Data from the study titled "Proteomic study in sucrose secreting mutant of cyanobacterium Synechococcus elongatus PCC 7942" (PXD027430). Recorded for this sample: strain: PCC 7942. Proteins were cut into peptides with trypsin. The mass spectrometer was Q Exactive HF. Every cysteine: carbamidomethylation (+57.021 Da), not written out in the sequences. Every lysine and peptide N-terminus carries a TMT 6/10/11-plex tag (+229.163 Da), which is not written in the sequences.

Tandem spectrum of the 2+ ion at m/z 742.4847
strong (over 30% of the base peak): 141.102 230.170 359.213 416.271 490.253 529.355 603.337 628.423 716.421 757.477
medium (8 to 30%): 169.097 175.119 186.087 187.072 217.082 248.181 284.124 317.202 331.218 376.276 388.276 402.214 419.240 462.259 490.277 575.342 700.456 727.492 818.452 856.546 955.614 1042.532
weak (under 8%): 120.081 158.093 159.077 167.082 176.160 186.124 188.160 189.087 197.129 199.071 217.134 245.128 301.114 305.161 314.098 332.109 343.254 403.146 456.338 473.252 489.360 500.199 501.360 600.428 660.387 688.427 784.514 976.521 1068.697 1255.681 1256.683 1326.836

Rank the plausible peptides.
SVIVVGPNLK [99%]

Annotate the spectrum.
tag ion at 230.17 | b3 at 529.36 | b4 at 628.42 | y5 at 757.48 | b2 at 416.27 | y1 at 376.28 | b1 at 317.20 | y6 at 856.55 | y4 at 700.46 | b5 at 727.49 | a2 at 388.28 | y7 at 955.61 | y2 at 489.36 | b6 at 784.51 | a3 at 501.36 | a4 at 600.43 | y8 at 1068.70

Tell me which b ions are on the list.
b1, b2, b3, b4, b5 and b6.

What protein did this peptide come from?
DNA-directed RNA polymerase subunit gamma (rpoC1, P42079), residues 359 to 368 (other genes whose proteins hold it: 1).

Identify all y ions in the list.
y1, y2, y4, y5, y6, y7 and y8.